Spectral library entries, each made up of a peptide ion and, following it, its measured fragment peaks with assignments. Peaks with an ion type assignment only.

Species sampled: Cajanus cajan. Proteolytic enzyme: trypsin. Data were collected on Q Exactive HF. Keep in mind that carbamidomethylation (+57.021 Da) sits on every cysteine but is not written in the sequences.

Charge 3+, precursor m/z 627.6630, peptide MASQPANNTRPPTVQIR
<peaks>
158.0925:14 (y(1)-NH3+)
175.0903:163 (a(2)+)
175.1192:138 (y(1)+)
198.0875:22 (SQ-H2O internal)
203.0852:97 (b(2)+)
216.0985:24 (SQ internal)
283.1428:50 (PAN internal)
288.2018:15 (y(2)+)
290.1172:46 (b(3)+)
591.3427:51 (y(10)++)
621.6620:23 (parent-H2O+++)
648.3630:57 (y(11)++)
654.3305:20 (PANNTR internal)
683.8854:54 (y(12)++)
723.8965:70 (y(13)-NH3++)
732.4081:1000 (y(13)++)
787.9283:69 (y(14)-NH3++)
796.4382:59 (y(14)++)
810.4848:172 (y(7)+)
839.9530:234 (y(15)++)
866.9606:15 (y(16)-NH3++)
875.4727:139 (y(16)++)
</peaks>
Conf.: 99%

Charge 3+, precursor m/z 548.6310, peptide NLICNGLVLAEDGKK
<peaks>
130.0863:93 (y(1)-NH3+)
133.0430:104 (Imm-C(cam))
143.1181:87 (GL-CO internal)
147.1128:161 (y(1)+)
171.1130:35 (GL internal)
185.1653:122 (LV-CO internal)
186.1239:168 (GK internal)
199.1807:154 (LI-CO internal)
200.1393:1000 (a(2)+)
201.0875:33 (AE internal)
213.1601:35 (LV internal)
227.1752:31 (LI internal)
228.1343:288 (b(2)+)
274.1218:115 (IC internal)
275.0803:174 (CN internal)
284.1974:30 (VLA internal)
285.1556:119 (NGL internal)
301.1510:33 (DGK internal)
332.1018:307 (CNG internal)
332.2284:272 (y(3)+)
341.2182:112 (b(3)+)
429.1976:39 (LAED internal)
445.1866:160 (ICNG internal)
447.2559:225 (y(4)+)
558.2835:43 (y(5)-H2O+)
576.2986:204 (y(5)+)
647.3358:657 (y(6)+)
655.2874:53 (b(6)-NH3+)
672.3151:128 (b(6)+)
742.4101:33 (y(7)-H2O+)
760.4197:882 (y(7)+)
859.4883:686 (y(8)+)
867.4315:56 (b(8)-NH3+)
972.5665:52 (y(9)+)
1029.5940:224 (y(10)+)
1126.6108:54 (y(11)-NH3+)
1143.6365:345 (y(11)+)
</peaks>
Conf.: 99%

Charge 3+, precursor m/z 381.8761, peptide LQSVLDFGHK
<peaks>
130.0864:137 (y(1)-NH3+)
147.1131:183 (y(1)+)
159.1126:1000 (SV-CO internal)
167.0928:76 (GH-CO internal)
187.1078:269 (SV internal)
195.0875:307 (GH internal)
225.1234:214 (b(2)-NH3+)
242.1499:406 (b(2)+)
244.6350:38 (y(4)++)
266.1603:285 (y(2)-H2O+)
284.1716:327 (y(2)+)
311.1716:479 (b(3)-H2O+)
329.1821:137 (b(3)+)
341.1933:387 (y(3)+)
342.1560:249 (FGH internal)
410.2397:142 (b(4)-H2O+)
457.1839:61 (DFGH internal)
470.2505:59 (y(4)-H2O+)
488.2615:792 (y(4)+)
585.2776:134 (y(5)-H2O+)
603.2890:589 (y(5)+)
698.3630:55 (y(6)-H2O+)
716.3734:636 (y(6)+)
</peaks>
Conf.: 99%